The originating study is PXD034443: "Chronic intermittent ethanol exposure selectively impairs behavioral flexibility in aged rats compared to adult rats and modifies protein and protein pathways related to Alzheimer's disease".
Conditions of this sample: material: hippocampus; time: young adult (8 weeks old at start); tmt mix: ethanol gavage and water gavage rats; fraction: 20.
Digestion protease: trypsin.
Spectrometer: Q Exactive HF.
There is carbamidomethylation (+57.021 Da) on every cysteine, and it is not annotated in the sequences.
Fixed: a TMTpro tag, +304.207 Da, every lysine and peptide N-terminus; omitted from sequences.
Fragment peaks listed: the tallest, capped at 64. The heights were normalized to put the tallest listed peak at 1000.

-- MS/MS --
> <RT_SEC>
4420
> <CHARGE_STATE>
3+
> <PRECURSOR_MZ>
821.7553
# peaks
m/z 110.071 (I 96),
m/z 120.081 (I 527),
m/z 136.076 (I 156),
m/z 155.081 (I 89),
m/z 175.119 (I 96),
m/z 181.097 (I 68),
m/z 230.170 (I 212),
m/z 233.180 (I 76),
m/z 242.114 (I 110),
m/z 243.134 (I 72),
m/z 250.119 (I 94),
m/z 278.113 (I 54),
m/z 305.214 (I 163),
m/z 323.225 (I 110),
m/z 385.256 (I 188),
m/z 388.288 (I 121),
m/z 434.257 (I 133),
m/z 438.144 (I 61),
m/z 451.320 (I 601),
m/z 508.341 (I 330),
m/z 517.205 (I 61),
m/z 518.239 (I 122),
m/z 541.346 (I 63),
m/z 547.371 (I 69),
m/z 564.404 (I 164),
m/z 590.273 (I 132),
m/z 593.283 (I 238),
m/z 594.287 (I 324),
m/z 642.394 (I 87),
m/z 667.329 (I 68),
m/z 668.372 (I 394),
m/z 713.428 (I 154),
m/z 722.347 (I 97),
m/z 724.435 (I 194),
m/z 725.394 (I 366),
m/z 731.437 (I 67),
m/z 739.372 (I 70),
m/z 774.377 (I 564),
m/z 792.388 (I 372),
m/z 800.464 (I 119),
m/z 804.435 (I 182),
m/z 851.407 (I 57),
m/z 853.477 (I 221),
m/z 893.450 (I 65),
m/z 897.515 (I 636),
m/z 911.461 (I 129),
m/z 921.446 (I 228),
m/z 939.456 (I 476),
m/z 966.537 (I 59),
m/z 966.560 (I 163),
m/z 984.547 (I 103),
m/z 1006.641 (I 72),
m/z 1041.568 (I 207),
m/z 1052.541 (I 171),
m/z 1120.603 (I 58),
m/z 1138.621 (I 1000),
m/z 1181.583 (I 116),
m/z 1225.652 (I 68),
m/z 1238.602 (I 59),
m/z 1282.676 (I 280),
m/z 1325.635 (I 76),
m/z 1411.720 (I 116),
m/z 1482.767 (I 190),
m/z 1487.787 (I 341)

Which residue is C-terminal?
Arginine, i.e. R.

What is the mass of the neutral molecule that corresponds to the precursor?
Subtract 1.00728 from the m/z and multiply the result by 3: 2462.244 Da.

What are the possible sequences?
ECPTFLEGSPGSPSATGVPLR
Confidence: 99%
Alternatives: none in contention

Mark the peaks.
120.081 is F immonium, 155.081 is PG internal, 175.119 is y1+, 242.114 is GSP internal, 243.134 is LE internal, 305.214 is whole tag, 385.256 is y3+, 434.257 is b1+, 541.346 is y5+, 594.287 is b2+, 642.394 is y6+, 713.428 is y7+, 774.377 is b4-H2O+, 792.388 is b4+, 800.464 is y8+, 897.515 is y9+, 911.461 is a5+, 921.446 is b5-H2O+, 939.456 is b5+, 966.537 is y10-H2O+, 984.547 is y10+, 1041.568 is y11+, 1052.541 is b6+, 1120.603 is y12-H2O+, 1138.621 is y12+, 1181.583 is b7+, 1225.652 is y13+, 1238.602 is b8+, 1282.676 is y14+, 1325.635 is b9+, 1411.720 is y15+

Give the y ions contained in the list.
y1, y3, y5, y6, y7, y8, y9, y10, y11, y12, y13, y14 and y15.

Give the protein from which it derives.
Apoptosis-associated tyrosine kinase (Aatk, A0ABK0M0C0), residues 1258 to 1278.

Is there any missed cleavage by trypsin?
Count: 0.

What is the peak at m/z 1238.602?
mz=1238.602; ion=b8+; description=the first 8 residues (ECPTFLEG), charge 1+